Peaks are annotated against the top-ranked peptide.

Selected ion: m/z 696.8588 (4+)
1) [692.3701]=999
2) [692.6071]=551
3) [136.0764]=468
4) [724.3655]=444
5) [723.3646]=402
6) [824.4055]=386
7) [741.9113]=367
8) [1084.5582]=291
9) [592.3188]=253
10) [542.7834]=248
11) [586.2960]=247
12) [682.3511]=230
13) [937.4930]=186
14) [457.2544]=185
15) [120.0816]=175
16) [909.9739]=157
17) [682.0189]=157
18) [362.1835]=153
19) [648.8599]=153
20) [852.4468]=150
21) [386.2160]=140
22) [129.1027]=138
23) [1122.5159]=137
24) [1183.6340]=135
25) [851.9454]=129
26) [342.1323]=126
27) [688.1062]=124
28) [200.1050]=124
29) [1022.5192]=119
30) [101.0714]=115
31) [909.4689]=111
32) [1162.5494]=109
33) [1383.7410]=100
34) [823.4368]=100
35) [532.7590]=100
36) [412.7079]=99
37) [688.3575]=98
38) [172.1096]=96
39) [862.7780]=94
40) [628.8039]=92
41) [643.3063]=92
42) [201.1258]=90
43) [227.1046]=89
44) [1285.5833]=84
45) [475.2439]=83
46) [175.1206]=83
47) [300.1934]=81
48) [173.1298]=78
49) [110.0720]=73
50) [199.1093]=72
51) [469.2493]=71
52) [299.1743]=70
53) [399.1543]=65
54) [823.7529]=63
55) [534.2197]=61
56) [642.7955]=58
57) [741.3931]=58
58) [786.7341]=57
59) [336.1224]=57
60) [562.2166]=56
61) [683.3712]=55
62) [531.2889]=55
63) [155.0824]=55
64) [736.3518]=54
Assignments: y1 = 175.1206, y3 = 386.2160, y4 = 457.2544, y5 = 586.2960, y6 = 723.3646, y6 2+ = 362.1835, y7 = 824.4055, y7 2+ = 412.7079, y8 = 937.4930, y8 2+ = 469.2493, y9 = 1084.5582, y9 2+ = 542.7834, y10 = 1183.6340, y10 2+ = 592.3188, y11 2+ = 648.8599, y12 = 1383.7410, y12 2+ = 692.3701, y13 2+ = 741.9113, y14 2+ = 823.4368, y15 2+ = 851.9454, y16 2+ = 909.4689, y18 2+ = 1022.5192, y18 3+ = 682.0189, y21 3+ = 786.7341, b2 = 200.1050, b3 = 299.1743, b7 = 741.3931, y12-H2O 2+ = 683.3712, b7-NH3 = 724.3655, b9-H2O 2+ = 475.2439, b10-H2O 2+ = 532.7590, b11-NH3 = 1122.5159, b12-NH3 = 1285.5833, b12-H2O 2+ = 642.7955, b14-NH3 2+ = 736.3518, a1 = 101.0714, a2 = 172.1096, prec-NH3 4+ = 692.6071, internal-SI-CO = 173.1298, internal-EP-CO = 199.1093, internal-SI = 201.1258, internal-EP = 227.1046, internal-VSI = 300.1934, internal-DGY = 336.1224, internal-PED = 342.1323, internal-PEDG = 399.1543, internal-PEDGY = 562.2166, imm. H = 110.0720, imm. F = 120.0816, imm. Y = 136.0764, y18 3+ 13C = 682.3511, y15 2+ 13C = 852.4468, y16 2+ 13C = 909.9739
Rank 1: QAVQKGEPEDGYVSIVFLTHEAPNR (99%)
PTMs: none | Calculated monoisotopic mass: 2783.3879 Da | Error: +6.5 ppm | Explained intensity: 90% | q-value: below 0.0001 | Neutral mass: 2783.406 Da

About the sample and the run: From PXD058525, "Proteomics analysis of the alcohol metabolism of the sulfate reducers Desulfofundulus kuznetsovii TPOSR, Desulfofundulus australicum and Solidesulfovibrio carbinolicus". Protease for the digest: trypsin. The measurements used Orbitrap Exploris 480 as the mass spectrometer and HCD for fragmentation.